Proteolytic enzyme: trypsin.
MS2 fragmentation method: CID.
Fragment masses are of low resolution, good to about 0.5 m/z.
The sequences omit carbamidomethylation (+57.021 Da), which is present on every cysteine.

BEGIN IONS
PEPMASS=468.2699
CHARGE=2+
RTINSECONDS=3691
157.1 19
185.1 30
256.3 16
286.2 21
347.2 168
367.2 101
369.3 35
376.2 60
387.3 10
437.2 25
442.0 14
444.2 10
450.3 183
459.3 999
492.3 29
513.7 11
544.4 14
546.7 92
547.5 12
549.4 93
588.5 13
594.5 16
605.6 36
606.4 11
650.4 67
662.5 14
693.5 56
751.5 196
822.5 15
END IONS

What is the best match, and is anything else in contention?
LATTGGFLR [secure, 99%]

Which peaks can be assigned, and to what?
185.1 b2; 286.2 b3; 367.2 y7-H2O²⁺; 369.3 b4-H2O; 376.2 y7²⁺; 387.3 b4; 459.3 prec-H2O²⁺; 492.3 y4; 549.4 y5; 650.4 y6; 751.5 y7